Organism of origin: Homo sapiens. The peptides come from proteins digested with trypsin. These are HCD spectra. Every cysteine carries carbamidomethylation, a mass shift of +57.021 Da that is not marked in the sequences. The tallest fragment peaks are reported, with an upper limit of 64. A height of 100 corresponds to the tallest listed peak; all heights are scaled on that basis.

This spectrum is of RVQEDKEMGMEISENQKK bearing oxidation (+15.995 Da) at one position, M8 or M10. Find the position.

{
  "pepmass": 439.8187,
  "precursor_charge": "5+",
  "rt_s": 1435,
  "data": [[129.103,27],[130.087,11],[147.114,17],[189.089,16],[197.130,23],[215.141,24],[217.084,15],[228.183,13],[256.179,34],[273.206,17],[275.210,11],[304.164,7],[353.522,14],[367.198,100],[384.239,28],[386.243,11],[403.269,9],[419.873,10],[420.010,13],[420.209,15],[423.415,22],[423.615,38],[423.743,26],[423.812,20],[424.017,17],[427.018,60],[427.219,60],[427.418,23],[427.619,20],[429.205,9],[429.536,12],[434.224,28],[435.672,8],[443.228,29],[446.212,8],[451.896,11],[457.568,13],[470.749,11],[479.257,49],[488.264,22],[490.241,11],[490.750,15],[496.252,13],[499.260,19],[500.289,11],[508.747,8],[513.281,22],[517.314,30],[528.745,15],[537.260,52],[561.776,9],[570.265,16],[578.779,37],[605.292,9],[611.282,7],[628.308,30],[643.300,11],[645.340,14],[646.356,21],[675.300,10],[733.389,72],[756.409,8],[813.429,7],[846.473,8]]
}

It is M10, and not M8, that fits b8++ at 508.747, b9++ at 537.260 and y9++ at 561.776. The location is M10: RVQEDKEMGM(+15.99)EISENQKK.

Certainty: very high, 99%
Annotation: y1-H2O+ (129.103), y1-NH3+ (130.087), y1+ (147.114), int. SE-CO (189.089), int. SE (217.084), a2+ (228.183), b2+ (256.179), y2+ (275.210), y6++ (367.198), b3+ (384.239), y3-NH3+ (386.243), y3+ (403.269), y7++ (423.743), precursor-CH4SO^5 (427.018), precursor-CH4SO^5 13C (427.219), precursor-CH4SO^5 13C2 (427.418), precursor-CH4SO^5 13C3 (427.619), b7-H2O++ (434.224), b7++ (443.228), int. KEMG (446.212), y8-H2O++ (479.257), y8++ (488.264), b4-NH3+ (496.252), y4-NH3+ (500.289), b8++ (508.747), b4+ (513.281), y4+ (517.314), b9-NH3++ (528.745), b9++ (537.260), y9++ (561.776), b5-NH3+ (611.282), b5+ (628.308), y5+ (646.356), b11++ (675.300), y6+ (733.389), b6+ (756.409), y7+ (846.473)